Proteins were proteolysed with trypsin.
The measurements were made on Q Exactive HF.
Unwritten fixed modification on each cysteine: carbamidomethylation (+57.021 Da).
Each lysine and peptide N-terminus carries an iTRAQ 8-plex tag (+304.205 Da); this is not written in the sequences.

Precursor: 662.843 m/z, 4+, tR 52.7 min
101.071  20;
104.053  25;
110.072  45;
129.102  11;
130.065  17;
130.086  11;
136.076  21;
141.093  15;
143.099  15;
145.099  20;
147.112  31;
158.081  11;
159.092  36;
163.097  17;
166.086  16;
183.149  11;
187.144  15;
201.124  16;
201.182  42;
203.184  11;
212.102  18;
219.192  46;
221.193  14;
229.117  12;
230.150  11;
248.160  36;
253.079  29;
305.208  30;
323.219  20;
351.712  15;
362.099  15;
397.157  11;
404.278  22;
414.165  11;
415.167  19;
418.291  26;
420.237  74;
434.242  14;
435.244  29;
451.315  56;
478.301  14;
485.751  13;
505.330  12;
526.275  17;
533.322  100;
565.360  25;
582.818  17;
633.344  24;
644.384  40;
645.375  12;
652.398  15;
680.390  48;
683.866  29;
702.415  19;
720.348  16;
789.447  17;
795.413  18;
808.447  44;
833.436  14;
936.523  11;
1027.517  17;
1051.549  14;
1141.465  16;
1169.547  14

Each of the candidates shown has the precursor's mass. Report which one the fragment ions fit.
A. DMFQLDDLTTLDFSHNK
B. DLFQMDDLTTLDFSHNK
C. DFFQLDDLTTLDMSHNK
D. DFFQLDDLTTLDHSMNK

Option B.

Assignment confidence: 99%
Peak labels: 451.32 = y1 | 565.36 = y2 | 702.42 = y3 | 351.71 = y3++ | 789.45 = y4 | 936.52 = y5 | 1051.55 = y6 | 526.28 = y6++ | 582.82 = y7++ | 633.34 = y8++ | 683.87 = y9++ | 420.24 = b1 | 533.32 = b2 | 680.39 = b3 | 808.45 = b4 | 1169.55 = b7 | 505.33 = a2 | 652.40 = a3 | 201.12 = DL-CO internal | 229.12 = DL internal | 362.10 = MDD internal | 101.07 = Q immonium | 104.05 = M immonium | 110.07 = H immonium